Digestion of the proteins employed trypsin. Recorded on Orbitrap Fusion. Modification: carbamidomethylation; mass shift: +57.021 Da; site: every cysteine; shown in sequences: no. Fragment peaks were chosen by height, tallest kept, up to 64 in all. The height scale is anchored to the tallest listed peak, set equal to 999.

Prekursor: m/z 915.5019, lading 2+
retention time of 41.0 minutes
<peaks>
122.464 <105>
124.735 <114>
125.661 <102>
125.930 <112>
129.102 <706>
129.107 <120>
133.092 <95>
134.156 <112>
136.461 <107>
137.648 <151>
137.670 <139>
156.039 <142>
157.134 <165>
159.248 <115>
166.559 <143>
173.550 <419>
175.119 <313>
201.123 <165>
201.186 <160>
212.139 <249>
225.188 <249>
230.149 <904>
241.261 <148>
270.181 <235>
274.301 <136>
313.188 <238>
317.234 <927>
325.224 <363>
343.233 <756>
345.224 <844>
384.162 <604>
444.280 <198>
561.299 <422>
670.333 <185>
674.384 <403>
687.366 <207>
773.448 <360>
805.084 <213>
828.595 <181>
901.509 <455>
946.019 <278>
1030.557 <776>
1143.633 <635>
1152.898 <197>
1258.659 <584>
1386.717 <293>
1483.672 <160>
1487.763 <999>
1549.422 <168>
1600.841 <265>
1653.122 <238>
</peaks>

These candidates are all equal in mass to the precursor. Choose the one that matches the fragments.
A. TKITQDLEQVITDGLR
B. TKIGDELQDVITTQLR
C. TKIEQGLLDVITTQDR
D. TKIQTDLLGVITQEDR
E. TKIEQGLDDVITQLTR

A = TKITQDLEQVITDGLR. b and y ions matched in the spectrum: 16 for A, 5 for B, 5 for C, 9 for D and 5 for E.

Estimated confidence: 0.99
Fragment matches: 1487.763 = y13+; 230.149 = b2+; 345.224 = y3+; 1030.557 = y9+; 343.233 = b3+; 1143.633 = y10+; 1258.659 = y11+; 901.509 = y8+; 561.299 = y5+; 674.384 = y6+; 325.224 = b3-H2O+; 773.448 = y7+; 175.119 = y1+; 1386.717 = y12+; 1600.841 = y14+; 212.139 = b2-H2O+; 687.366 = b6+; 444.280 = b4+; 670.333 = b6-NH3+